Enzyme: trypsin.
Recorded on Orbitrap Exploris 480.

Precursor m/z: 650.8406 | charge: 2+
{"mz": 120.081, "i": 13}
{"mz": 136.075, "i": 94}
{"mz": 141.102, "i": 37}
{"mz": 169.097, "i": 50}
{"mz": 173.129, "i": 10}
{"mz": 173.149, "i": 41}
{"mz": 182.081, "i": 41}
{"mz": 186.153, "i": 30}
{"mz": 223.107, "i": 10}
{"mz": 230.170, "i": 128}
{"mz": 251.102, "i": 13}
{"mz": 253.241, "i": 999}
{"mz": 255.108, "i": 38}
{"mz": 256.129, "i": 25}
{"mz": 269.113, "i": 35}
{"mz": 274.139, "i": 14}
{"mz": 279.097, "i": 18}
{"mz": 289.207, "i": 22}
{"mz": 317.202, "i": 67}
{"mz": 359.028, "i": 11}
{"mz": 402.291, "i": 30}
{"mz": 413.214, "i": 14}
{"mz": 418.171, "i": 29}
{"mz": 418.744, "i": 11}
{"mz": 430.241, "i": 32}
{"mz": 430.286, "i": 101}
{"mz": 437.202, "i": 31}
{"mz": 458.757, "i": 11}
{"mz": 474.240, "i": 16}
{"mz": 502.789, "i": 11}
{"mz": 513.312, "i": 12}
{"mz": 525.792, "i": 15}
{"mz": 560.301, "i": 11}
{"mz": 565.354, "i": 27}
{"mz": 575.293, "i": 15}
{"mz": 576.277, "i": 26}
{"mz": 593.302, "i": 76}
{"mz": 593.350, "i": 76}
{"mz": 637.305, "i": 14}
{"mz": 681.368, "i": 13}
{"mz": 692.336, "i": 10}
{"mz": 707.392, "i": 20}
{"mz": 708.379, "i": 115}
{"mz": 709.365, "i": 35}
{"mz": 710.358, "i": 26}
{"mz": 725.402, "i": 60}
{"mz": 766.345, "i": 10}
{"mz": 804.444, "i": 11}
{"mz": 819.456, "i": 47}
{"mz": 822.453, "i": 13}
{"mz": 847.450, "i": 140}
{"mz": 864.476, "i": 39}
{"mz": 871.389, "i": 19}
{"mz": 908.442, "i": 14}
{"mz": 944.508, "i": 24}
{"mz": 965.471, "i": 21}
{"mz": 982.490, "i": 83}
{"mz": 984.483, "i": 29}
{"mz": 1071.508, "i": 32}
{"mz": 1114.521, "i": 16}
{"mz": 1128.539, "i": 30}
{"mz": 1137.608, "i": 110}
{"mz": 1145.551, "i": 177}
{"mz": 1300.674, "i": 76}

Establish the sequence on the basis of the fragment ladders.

For the precursor at m/z 650.8406 in charge state 2+, the neutral mass is 1299.667 Da.

Start at 19.018 (water plus a proton) and follow the y series from the C-terminus:
y1 182.081: +163.063 = Y
y2 269.113: +87.032 = S
y4 437.202: +168.089 = perhaps A + P (order unknown)
y5 593.302: +156.100 = R
y7 871.389: +278.087 = perhaps D + Y, or M + M(+15.99) (order unknown)
y8 984.483: +113.094 = L/I
Intact peptide (MH+) less the final y ion: 316.19 = S with the terminal +229.16

b series from the N-terminal end, starting value H+ (1.007):
b1 317.202: +316.195 = S with the terminal +229.16
b2 430.286: +113.084 = L/I
b3 593.350: +163.064 = Y
b4 708.379: +115.029 = D
b5 864.476: +156.097 = R

Result: (+229.16)-SLYDR[168.089]SY, incomplete where a mass is shown. Any L could be I.

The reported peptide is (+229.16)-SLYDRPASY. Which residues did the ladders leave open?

- PA: calculated 168.090, observed 168.089
The whole peptide comes to 1299.666 Da, against 1299.667 measured.

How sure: 0.99
Interpreted peaks: 182.081 = y1, 269.113 = y2, 437.202 = y4, 593.302 = y5, 871.389 = y7, 984.483 = y8, 317.202 = b1, 430.286 = b2, 593.350 = b3, 708.379 = b4, 864.476 = b5, 560.301 = b8++, 251.102 = y2-H2O, 575.293 = y5-H2O, 576.277 = y5-NH3, 847.450 = b5-NH3, 944.508 = b6-NH3, 289.207 = a1, 402.291 = a2, 565.354 = a3, 1300.674 = precursor, 256.129 = int PAS, 136.075 = immonium Y, 230.170 = tag ion